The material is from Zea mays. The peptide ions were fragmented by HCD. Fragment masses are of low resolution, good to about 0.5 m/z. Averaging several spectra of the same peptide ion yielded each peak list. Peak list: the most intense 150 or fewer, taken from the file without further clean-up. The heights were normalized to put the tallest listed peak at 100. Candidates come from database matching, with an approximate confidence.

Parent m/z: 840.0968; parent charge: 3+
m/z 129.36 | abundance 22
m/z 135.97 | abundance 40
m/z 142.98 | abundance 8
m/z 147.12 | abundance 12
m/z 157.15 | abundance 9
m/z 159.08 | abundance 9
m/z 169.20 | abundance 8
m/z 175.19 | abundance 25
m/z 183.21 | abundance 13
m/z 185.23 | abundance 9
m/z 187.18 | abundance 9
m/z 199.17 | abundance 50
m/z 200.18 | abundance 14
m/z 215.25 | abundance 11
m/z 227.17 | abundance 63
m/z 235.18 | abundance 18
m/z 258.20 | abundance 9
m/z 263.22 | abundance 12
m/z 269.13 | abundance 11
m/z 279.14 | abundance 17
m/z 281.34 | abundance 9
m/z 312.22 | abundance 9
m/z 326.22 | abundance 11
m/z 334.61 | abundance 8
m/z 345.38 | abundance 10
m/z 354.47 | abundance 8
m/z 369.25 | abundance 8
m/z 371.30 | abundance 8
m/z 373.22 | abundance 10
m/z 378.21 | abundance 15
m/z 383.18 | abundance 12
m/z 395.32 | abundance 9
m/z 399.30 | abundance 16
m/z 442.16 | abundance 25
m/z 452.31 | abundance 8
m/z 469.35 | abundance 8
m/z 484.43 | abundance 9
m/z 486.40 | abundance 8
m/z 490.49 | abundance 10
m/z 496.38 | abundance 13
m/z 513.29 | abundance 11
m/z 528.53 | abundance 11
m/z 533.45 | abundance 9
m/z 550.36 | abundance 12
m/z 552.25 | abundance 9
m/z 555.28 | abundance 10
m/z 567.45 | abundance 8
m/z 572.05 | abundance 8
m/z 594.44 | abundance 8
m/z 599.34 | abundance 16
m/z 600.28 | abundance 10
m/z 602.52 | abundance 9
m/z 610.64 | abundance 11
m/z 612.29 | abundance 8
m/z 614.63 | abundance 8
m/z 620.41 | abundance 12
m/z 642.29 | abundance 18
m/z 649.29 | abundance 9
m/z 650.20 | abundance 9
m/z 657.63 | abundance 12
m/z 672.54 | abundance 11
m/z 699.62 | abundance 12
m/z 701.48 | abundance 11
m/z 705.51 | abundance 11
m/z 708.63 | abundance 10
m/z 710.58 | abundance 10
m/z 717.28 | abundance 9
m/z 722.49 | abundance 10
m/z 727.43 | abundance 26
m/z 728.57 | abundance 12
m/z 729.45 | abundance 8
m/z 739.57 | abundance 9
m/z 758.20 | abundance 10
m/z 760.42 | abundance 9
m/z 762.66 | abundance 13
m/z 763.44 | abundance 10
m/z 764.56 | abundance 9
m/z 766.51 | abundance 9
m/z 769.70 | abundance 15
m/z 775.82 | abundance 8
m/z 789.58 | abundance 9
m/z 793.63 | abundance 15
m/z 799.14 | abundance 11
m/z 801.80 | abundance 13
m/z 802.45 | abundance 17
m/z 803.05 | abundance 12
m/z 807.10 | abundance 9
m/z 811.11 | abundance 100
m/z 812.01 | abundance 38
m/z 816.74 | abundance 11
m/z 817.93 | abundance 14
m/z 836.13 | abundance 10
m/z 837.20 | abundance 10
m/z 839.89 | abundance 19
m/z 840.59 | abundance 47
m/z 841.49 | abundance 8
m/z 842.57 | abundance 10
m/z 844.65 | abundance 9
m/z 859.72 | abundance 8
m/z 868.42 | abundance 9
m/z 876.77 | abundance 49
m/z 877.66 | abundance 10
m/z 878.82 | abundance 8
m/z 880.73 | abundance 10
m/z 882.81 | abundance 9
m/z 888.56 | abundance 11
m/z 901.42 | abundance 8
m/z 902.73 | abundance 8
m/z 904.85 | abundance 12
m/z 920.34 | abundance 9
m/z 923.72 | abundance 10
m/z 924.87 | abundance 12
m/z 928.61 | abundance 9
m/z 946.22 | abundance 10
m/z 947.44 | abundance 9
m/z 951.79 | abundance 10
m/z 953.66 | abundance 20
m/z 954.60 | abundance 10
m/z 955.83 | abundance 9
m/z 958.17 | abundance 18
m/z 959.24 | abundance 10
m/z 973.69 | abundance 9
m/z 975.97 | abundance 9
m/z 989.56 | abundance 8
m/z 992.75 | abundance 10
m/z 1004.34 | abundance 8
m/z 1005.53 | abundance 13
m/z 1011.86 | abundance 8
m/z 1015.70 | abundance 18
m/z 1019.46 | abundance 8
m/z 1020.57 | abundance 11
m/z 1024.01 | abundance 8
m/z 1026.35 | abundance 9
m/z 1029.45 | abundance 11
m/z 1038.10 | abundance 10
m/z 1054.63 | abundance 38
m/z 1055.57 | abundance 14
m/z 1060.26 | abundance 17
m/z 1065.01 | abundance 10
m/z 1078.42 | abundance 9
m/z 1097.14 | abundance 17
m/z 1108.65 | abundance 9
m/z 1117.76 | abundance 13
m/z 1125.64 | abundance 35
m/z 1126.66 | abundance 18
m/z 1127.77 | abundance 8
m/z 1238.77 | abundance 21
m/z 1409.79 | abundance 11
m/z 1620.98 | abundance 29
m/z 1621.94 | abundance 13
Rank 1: LLVYDYMPNGNLATLLQEASHR (prob. 99%)
Modified residues: none
Elemental formula: C112H176N30O34S
Identified fragments: 175.19 [y(1)]; 312.22 [y(2)]; 399.30 [y(3)]; 599.34 [y(5)]; 727.43 [y(6)]; 953.66 [y(8)]; 1054.63 [y(9)]; 1125.64 [y(10)]; 1238.77 [y(11)]; 1409.79 [y(13)]; 705.51 [y(13)++]; 762.66 [y(14)++]; 1620.98 [y(15)]; 811.11 [y(15)++]; 876.77 [y(16)++]; 958.17 [y(17)++]; 1015.70 [y(18)++]; 1097.14 [y(19)++]; 227.17 [b(2)]; 1108.65 [y(10)-NH3]; 199.17 [a(2)]; 135.97 [imm Y]; 728.57 [y(6) isotope]; 954.60 [y(8) isotope]; 1055.57 [y(9) isotope]; 1126.66 [y(10) isotope]; 1621.94 [y(15) isotope]